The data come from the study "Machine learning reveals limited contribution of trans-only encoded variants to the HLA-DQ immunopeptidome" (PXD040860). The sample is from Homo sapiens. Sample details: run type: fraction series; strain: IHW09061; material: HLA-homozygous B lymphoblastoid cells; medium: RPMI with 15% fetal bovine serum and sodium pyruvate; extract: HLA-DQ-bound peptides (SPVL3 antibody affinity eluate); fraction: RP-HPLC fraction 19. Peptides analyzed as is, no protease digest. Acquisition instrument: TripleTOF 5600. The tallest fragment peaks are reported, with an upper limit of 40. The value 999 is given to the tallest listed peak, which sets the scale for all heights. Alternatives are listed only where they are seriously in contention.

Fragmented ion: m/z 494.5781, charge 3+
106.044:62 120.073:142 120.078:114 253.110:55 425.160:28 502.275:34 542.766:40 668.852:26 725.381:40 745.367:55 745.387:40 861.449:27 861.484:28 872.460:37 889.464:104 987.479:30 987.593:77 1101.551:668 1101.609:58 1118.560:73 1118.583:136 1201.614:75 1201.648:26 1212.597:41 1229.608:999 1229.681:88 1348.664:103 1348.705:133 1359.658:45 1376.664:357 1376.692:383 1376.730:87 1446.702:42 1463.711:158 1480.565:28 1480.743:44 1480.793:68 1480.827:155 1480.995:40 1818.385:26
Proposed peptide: RDLNRSFPDQFS (confidence 90%)
Formula: C64H96N20O21
Theoretical neutral mass: 1480.7059 Da
Bond coverage: 4 of 11
Source protein: Carboxypeptidase D (CPD, O75976)
Organism: Homo sapiens
Precursor neutral mass: 1480.712 Da
Residues whose order the peaks leave open: R1-F7, P8-D9
Peak annotations:
mz,ion
1229.608,b(10)
1101.551,b(9)
1376.664,b(11)
120.078,immonium F
889.464,b(7)
1348.664,a(11)
1201.614,a(10)
253.110,y(2)
1359.658,b(11)-NH3
1212.597,b(10)-NH3
725.381,b(6)-NH3
542.766,b(9)-NH3^2
872.460,b(7)-NH3